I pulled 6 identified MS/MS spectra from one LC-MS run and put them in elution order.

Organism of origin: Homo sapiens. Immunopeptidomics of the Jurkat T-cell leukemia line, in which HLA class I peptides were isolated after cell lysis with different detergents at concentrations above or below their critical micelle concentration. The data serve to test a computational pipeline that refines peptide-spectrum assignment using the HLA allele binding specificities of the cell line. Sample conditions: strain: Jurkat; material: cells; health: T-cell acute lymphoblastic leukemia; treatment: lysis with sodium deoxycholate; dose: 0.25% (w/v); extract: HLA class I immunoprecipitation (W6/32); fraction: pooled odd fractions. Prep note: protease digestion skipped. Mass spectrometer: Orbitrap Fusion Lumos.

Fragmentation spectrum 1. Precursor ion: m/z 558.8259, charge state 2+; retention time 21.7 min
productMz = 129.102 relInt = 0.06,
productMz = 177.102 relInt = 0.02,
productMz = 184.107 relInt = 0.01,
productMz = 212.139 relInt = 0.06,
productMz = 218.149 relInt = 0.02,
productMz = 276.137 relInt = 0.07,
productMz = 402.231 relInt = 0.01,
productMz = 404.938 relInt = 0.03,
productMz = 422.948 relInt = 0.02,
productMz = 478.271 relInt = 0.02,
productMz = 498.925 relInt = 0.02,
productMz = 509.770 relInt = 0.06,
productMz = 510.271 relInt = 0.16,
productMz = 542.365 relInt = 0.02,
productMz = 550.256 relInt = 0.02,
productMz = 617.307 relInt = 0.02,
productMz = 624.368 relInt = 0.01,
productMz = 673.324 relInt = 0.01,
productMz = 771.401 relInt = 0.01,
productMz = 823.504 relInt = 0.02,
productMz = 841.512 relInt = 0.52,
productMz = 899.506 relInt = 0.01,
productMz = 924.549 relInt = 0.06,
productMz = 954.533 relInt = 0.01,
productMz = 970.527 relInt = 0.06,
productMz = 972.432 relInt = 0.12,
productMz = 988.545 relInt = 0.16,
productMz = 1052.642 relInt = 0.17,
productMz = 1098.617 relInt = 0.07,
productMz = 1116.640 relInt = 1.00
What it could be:
* KM[Oxidation]PTTPVKAK, 99%
Calculated monoisotopic mass: 1115.6373 Da
Cleavages seen: 6 of 9
What each peak is: {"129.102": "y(1)-H2O", "212.139": "b(2)-CH4SO", "218.149": "y(2)", "276.137": "b(2)", "542.365": "y(5)", "624.368": "internal PTTPVK", "771.401": "b(7)", "823.504": "y(8)-H2O", "841.512": "y(8)", "899.506": "b(8)", "924.549": "y(9)-CH4SO", "970.527": "b(9)", "988.545": "y(9)", "1116.640": "parent"}

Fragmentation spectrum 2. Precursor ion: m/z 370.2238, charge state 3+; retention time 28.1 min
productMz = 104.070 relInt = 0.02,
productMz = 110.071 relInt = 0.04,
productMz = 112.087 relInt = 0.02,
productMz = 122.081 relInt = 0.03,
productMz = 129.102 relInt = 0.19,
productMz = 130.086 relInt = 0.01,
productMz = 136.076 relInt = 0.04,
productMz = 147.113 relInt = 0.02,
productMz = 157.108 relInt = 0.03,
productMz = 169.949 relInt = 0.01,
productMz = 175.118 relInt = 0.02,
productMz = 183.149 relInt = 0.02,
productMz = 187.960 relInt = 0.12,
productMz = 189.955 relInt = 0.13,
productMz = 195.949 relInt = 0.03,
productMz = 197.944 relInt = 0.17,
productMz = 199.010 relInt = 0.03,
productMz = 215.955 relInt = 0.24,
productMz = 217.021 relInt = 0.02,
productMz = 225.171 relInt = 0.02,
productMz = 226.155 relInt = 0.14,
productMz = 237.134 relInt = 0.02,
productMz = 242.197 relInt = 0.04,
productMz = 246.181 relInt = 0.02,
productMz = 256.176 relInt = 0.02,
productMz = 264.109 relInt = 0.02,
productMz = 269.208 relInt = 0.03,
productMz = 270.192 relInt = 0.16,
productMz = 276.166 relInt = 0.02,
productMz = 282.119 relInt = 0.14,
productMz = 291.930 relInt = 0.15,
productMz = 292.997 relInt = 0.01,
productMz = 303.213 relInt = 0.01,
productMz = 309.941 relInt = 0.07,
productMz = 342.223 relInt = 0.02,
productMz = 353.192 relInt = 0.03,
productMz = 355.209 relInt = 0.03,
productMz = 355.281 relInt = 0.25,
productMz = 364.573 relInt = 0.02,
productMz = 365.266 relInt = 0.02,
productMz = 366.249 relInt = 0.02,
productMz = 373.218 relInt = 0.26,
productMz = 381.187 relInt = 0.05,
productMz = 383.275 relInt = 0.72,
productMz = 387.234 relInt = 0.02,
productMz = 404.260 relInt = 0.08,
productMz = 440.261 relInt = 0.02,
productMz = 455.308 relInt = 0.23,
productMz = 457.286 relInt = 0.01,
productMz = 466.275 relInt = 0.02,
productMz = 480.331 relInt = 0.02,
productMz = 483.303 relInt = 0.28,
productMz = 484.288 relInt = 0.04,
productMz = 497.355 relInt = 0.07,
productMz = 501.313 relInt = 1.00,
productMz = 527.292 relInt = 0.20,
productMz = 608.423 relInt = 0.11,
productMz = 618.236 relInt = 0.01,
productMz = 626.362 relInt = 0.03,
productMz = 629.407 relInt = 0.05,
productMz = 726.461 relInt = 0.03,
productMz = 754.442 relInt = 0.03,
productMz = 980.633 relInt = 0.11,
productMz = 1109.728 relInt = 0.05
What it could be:
* RVNLVSGHVK, 90%
Calculated monoisotopic mass: 1107.6513 Da
Cleavages seen: 6 of 9
What each peak is: {"110.071": "imm(H)", "112.087": "imm(R-NH3)", "129.102": "y(1)-H2O", "130.086": "y(1)-NH3", "147.113": "y(1)", "246.181": "y(2)", "256.176": "b(2)", "342.223": "a(3)", "353.192": "b(3)-NH3", "440.261": "y(4)", "455.308": "a(4)", "466.275": "b(4)-NH3", "483.303": "b(4)", "527.292": "y(5)", "626.362": "y(6)"}
Likely co-fragmented peptide: RILPKPTRK/3 at m/z 370.25, with b(2) 270.192, y(2) 303.213, b(3) 383.275, y(3) 404.260, b(4) 480.331, y(4) 501.313, b(5) 608.423, y(5) 629.407, y(6) 726.461

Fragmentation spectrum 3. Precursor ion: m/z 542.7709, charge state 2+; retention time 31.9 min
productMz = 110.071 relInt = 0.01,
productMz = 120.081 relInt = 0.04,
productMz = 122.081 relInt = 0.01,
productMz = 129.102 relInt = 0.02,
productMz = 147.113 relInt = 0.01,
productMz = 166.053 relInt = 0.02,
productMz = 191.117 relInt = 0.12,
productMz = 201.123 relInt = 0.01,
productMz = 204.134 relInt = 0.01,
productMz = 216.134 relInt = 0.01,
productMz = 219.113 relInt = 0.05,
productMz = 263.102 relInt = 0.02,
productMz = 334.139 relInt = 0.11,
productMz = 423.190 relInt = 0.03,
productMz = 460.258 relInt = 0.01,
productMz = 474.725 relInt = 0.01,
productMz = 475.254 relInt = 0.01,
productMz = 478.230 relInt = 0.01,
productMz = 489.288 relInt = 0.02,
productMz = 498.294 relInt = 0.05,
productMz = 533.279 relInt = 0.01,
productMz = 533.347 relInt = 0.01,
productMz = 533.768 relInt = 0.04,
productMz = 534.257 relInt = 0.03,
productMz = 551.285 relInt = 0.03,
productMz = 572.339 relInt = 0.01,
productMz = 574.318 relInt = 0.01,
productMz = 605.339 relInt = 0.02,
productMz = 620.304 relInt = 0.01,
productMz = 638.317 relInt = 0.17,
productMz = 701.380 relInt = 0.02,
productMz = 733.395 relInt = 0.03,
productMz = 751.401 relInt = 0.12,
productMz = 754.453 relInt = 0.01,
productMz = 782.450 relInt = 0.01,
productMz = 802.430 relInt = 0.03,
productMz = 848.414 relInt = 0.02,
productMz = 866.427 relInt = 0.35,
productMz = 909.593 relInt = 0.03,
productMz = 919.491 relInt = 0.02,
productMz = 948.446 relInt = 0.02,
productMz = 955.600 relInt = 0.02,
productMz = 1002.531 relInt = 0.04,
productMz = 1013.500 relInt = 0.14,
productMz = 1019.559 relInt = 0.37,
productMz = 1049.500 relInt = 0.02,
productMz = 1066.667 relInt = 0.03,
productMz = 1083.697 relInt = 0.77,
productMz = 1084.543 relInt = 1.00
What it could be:
* AFDISKKEM[Oxidation], 99%
Calculated monoisotopic mass: 1083.5270 Da
Cleavages seen: 7 of 8
What each peak is: {"120.081": "imm(F)", "166.053": "y(1)", "191.117": "a(2)", "219.113": "b(2)", "334.139": "b(3)", "423.190": "y(3)", "533.279": "y(4)-H2O", "533.768": "parent-H2O 2+", "534.257": "b(5)", "551.285": "y(4)", "574.318": "y(5)-CH4SO", "620.304": "y(5)-H2O", "638.317": "y(5)", "733.395": "y(6)-H2O", "751.401": "y(6)", "802.430": "y(7)-CH4SO", "848.414": "y(7)-H2O", "866.427": "y(7)", "919.491": "b(8)", "1013.500": "y(8)"}

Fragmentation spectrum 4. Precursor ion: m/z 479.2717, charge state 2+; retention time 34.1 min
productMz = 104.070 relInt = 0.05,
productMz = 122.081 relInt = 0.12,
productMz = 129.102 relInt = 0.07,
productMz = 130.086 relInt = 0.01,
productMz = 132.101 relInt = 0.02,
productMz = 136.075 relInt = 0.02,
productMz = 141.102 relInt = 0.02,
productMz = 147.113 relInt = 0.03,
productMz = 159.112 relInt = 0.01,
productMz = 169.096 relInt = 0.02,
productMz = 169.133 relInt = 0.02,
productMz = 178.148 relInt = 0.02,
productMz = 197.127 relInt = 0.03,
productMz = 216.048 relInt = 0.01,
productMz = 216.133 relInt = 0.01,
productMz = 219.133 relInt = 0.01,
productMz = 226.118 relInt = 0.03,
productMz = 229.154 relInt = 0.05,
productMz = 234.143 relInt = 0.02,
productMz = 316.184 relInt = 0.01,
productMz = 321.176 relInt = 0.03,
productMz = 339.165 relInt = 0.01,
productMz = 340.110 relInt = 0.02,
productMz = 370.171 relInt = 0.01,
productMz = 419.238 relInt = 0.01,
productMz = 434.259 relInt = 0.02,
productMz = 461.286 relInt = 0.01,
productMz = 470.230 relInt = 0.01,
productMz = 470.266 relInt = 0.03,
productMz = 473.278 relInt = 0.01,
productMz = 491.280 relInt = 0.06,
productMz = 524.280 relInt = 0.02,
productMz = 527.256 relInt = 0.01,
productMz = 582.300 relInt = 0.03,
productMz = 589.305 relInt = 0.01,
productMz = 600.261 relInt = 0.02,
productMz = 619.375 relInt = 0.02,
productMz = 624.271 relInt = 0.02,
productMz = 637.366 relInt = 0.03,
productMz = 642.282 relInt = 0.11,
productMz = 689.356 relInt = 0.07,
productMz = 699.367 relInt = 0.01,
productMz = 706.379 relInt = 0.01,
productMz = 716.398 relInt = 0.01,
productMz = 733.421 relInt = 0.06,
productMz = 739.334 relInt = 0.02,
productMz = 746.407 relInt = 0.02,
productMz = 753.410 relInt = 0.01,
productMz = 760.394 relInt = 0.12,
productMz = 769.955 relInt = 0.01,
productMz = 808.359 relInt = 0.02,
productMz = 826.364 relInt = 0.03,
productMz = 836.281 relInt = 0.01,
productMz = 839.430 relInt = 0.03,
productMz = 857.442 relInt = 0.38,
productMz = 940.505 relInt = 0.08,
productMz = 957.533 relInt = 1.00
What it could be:
* [Gln->pyro-Glu]-QLNKGLSSK, 90%
Calculated monoisotopic mass: 956.5291 Da
Cleavages seen: 7 of 8
What each peak is: {"129.102": "y(1)-H2O", "130.086": "y(1)-NH3", "147.113": "y(1)", "197.127": "a(2)", "216.133": "y(2)-H2O", "234.143": "y(2)", "321.176": "y(3)", "339.165": "b(3)", "434.259": "y(4)", "470.266": "parent-H2O 2+", "491.280": "y(5)", "524.280": "b(5)", "619.375": "y(6)", "637.366": "b(6)", "706.379": "b(7)-H2O", "716.398": "y(7)-NH3", "733.421": "y(7)", "957.533": "parent"}
Likely co-fragmented peptide: VPATDRNAL/2 at m/z 478.76, with y(1) 132.101, y(4) 473.278, y(6) 689.356, y(7) 760.394, y(8) 857.442

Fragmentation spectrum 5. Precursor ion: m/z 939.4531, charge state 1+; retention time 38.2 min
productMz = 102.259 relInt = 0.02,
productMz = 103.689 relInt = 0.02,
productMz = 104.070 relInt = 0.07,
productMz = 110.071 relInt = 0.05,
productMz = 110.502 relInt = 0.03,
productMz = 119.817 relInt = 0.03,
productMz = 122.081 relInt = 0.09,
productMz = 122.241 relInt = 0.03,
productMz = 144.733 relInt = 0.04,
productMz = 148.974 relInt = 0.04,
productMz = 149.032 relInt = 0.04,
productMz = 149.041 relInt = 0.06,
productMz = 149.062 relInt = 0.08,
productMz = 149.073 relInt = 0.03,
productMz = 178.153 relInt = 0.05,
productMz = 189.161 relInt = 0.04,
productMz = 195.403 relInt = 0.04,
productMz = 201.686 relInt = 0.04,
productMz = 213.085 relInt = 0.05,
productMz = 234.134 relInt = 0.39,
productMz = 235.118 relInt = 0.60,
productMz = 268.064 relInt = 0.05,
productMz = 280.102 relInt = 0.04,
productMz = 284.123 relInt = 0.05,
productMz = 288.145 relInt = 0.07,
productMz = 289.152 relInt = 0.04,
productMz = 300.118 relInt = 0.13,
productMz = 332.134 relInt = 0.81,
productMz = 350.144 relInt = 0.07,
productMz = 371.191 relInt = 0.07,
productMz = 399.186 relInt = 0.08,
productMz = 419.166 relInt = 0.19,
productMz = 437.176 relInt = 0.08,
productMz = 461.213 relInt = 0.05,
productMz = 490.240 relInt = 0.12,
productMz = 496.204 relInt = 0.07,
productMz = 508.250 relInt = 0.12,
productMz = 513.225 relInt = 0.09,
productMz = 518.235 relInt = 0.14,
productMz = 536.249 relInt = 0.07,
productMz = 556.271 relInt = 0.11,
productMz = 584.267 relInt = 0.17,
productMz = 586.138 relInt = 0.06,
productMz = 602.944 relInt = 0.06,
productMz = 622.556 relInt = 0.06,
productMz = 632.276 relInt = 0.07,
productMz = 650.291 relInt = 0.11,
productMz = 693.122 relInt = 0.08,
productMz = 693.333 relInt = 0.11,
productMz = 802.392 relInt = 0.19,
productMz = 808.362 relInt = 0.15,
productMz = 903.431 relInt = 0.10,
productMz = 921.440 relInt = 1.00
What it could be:
* HPDSVNASL, 99%
Calculated monoisotopic mass: 938.4458 Da
Cleavages seen: 7 of 8
What each peak is: {"110.071": "imm(H)", "213.085": "internal PD", "235.118": "b(2)", "300.118": "internal PDS", "350.144": "b(3)", "399.186": "internal PDSV", "419.166": "b(4)-H2O", "437.176": "b(4)", "508.250": "a(5)", "513.225": "internal PDSVN", "518.235": "b(5)-H2O", "536.249": "b(5)", "584.267": "internal PDSVNA", "632.276": "b(6)-H2O", "650.291": "b(6)", "802.392": "y(8)", "808.362": "b(8)", "921.440": "parent-H2O"}

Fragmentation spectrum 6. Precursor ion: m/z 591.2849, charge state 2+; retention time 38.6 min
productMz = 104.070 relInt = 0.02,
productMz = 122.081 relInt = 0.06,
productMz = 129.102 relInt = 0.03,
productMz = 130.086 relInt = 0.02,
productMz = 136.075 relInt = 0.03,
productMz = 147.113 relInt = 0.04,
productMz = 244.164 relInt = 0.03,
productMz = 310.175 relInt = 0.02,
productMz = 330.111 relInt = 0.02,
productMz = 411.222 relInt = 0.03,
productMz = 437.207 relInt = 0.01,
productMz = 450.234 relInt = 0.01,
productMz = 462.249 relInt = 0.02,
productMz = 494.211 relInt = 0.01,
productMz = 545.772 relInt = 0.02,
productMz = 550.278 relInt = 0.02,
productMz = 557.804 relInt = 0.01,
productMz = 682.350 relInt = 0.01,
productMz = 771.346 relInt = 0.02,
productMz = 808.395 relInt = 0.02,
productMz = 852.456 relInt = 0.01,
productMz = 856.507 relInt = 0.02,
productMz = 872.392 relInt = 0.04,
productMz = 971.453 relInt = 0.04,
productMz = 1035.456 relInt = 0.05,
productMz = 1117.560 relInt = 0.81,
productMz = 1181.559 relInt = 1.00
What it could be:
* [Gln->pyro-Glu]-QM[Oxidation]AGLRDTYK, 90%
Calculated monoisotopic mass: 1180.5547 Da
Cleavages seen: 6 of 9
What each peak is: {"129.102": "y(1)-H2O", "130.086": "y(1)-NH3", "136.075": "imm(Y)", "147.113": "y(1)", "310.175": "y(2)", "330.111": "b(3)", "411.222": "y(3)", "462.249": "y(8) 2+", "682.350": "y(5)", "771.346": "b(7)", "808.395": "b(8)-CH4SO", "852.456": "y(7)", "872.392": "b(8)", "971.453": "b(9)-CH4SO", "1035.456": "b(9)", "1181.559": "parent"}